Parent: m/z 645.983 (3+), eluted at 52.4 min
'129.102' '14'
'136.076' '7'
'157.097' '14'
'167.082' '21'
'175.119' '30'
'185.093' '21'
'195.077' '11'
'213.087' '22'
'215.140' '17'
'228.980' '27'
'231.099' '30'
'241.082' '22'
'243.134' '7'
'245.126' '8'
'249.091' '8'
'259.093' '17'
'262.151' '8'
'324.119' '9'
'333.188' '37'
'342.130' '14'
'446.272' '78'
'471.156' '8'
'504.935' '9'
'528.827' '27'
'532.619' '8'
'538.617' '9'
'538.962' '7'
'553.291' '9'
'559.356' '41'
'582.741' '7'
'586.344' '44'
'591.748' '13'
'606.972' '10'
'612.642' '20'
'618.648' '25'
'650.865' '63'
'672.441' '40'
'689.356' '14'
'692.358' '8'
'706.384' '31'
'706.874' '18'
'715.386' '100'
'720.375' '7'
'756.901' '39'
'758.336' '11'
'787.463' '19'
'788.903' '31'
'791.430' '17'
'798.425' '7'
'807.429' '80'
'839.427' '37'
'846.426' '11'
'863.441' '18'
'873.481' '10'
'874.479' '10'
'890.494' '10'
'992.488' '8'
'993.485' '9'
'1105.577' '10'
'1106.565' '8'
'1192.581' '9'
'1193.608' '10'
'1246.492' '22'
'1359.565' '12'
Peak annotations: 175.119 (y1); 262.151 (y2); 333.188 (y3); 446.272 (y4); 559.356 (y5); 672.441 (y6); 787.463 (y7); 528.827 (y9++); 586.344 (y10++); 650.865 (y11++); 715.386 (y12++); 788.903 (y13++); 839.427 (y14++); 259.093 (b2); 245.126 (y2-NH3); 706.384 (y12-H2O++); 706.874 (y12-NH3++); 756.901 (y13-CH4SO++); 807.429 (y14-CH4SO++); 241.082 (b2-H2O); 342.130 (b3-H2O); 1246.492 (b10-H2O); 1359.565 (b11-H2O); 231.099 (a2); 249.091 (internal TM(ox))
Ranked matches: {"EETM(ox)EEDRLDLILASR": "99%"}
PTMs: oxidation on M4
Formula: C79H134N22O32S
Backbone bonds with an ion: 13 of 15

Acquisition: Conditions of this sample: organism: Metallosphaera javensis; material: whole cells; treatment: none (host monoculture). Digestion protease: trypsin. Acquired on Orbitrap Exploris 480 with HCD.